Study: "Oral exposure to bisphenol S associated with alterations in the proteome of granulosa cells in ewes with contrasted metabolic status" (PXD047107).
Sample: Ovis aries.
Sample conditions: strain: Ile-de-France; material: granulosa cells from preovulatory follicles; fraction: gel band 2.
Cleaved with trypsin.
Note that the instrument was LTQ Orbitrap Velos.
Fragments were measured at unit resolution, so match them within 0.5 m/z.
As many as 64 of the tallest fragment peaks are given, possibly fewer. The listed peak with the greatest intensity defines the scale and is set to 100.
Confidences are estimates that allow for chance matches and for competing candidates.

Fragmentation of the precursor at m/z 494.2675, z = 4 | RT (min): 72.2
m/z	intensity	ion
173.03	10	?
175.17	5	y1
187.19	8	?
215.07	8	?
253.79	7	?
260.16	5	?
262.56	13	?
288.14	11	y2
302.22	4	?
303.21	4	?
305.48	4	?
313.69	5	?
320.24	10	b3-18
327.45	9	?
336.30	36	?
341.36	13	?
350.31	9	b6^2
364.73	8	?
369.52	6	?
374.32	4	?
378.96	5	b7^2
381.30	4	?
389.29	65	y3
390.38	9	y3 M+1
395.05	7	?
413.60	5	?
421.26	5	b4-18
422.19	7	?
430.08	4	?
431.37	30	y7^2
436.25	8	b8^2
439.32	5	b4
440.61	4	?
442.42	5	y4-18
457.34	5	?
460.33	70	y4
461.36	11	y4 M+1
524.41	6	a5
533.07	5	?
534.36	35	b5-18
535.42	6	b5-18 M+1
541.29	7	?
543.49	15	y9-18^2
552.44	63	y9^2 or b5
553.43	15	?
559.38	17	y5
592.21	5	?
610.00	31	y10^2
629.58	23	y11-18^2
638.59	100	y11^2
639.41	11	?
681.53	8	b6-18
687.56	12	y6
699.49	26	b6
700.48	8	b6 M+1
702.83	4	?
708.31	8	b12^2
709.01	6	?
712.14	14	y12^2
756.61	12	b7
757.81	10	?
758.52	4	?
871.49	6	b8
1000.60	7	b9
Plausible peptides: {"SLHTLFGDELC[Propionamide]KVATLR": 0.75}
Measured neutral mass: 1973.041 Da